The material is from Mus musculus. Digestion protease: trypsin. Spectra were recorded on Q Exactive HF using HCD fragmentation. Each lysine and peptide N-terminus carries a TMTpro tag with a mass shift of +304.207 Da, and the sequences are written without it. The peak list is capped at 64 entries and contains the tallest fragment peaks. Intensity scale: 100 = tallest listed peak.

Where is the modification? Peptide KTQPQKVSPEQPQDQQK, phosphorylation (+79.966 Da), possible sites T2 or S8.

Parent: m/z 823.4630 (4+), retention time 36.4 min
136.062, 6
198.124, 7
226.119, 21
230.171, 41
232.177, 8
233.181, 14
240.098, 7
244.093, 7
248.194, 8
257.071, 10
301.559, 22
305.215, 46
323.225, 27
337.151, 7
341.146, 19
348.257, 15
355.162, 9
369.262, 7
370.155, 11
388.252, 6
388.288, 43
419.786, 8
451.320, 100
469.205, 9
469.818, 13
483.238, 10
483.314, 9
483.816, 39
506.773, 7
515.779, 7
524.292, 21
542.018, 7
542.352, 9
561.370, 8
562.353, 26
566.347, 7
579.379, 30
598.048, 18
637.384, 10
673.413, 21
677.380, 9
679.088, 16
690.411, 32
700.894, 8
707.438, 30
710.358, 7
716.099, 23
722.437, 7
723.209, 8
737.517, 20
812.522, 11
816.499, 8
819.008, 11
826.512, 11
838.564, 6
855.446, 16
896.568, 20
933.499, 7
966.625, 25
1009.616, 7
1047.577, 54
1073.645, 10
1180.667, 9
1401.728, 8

The peptide is KTQPQKVS[Phospho]PEQPQDQQK, with the modification on S8. The signal assigned to b_3²⁺ at 483.816, b_6²⁺ at 812.522 and b_3 at 966.625 is compatible with S8 and not with T2.

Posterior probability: 0.99
Peaks accounted for: 198.124 int QP-CO, 226.119 int QP, 244.093 int QD, 305.215 intact tag, 337.151 int PEQ-H2O, 341.146 int PQD, 355.162 int PEQ, 369.262 b_1²⁺, 419.786 b_2²⁺, 451.320 y_1, 469.205 int QPQD, 483.816 b_3²⁺, 515.779 y_6-NH3²⁺, 524.292 y_6²⁺, 542.018 b_6³⁺, 542.352 b_6³⁺ iso1, 561.370 y_2-H2O, 562.353 y_2-NH3, 579.379 y_2, 690.411 y_3-NH3, 707.438 y_3, 737.517 b_1, 812.522 b_6²⁺, 838.564 b_2, 896.568 b_8-H3PO4²⁺, 933.499 y_5-NH3, 966.625 b_3, 1009.616 b_10-H3PO4²⁺, 1047.577 y_6, 1073.645 b_11-H3PO4²⁺, 1401.728 y_9